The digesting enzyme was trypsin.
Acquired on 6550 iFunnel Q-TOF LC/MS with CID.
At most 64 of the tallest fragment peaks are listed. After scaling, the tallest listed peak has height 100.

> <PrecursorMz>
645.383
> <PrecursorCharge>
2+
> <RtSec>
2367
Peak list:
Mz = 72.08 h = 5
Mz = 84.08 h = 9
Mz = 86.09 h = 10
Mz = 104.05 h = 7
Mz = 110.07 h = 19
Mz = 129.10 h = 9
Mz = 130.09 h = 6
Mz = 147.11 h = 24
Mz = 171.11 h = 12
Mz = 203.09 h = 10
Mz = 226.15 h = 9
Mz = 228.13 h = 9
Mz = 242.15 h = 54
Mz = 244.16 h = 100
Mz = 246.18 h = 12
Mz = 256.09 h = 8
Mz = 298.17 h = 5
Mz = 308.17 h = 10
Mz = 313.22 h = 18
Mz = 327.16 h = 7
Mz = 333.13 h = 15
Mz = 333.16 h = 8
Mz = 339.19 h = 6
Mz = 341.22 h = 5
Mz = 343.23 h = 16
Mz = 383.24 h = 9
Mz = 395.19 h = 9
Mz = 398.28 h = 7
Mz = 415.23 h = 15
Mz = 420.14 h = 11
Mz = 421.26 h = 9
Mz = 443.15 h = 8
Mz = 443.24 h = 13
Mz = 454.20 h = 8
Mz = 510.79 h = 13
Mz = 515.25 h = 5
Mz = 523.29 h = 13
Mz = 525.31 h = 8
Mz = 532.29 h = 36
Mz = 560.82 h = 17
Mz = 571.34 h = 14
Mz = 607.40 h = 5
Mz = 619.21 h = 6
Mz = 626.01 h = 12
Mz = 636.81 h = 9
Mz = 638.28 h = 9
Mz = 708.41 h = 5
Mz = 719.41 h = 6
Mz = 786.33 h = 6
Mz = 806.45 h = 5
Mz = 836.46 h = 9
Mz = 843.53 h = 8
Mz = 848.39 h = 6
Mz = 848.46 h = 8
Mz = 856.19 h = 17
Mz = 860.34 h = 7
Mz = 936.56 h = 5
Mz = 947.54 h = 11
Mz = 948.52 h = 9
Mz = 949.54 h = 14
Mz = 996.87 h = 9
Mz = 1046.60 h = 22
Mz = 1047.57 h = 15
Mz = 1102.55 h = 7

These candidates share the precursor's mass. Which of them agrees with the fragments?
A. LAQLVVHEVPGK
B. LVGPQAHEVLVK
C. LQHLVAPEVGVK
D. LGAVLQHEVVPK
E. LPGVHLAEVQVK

D, sequence LGAVLQHEVVPK.

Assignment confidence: very high
Peak identities:
Imm-V: 72.08
Imm-L/I: 86.09
Imm-H: 110.07
y1-H2O: 129.10
y1-NH3: 130.09
y1: 147.11
b2: 171.11
y2-H2O: 226.15
internal GAV: 228.13
b3: 242.15
y2: 244.16
a4: 313.22
b4: 341.22
y3: 343.23
y5: 571.34
y6: 708.41
b7: 719.41
y7: 836.46
b8: 848.46
b9: 947.54
y8: 949.54
b10: 1046.60